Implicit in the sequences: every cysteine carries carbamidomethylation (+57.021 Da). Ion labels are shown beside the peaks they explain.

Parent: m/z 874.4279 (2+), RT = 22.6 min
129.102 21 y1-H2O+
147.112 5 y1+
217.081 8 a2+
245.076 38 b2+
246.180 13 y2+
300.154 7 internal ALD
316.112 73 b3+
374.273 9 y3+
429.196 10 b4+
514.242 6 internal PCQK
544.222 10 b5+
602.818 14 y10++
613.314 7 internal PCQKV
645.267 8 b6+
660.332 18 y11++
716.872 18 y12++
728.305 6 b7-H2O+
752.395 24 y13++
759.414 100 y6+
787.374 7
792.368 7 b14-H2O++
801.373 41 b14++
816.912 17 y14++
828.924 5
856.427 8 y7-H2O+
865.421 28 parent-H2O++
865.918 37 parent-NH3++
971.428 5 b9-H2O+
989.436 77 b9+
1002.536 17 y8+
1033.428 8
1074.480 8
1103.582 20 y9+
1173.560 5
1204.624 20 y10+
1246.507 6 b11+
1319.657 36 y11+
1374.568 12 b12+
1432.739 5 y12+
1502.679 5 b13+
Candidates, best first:
* DEALDTTKDPCQKVK (confident, 99%)
Mods: only the fixed ones; Chemical formula: C72H122N20O28S; Calculated mass: 1746.8458 Da; Precursor error: -2.6 ppm; Cleavages seen: 12 of 14; From protein: Testican-2 (SPOCK2, Q92563); Organism: Homo sapiens; Observed mass: 1746.841 Da; Order taken from the database: K8-D9, P10-C11

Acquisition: Sampled organism(s): Homo sapiens. Fragmentation was carried out by HCD.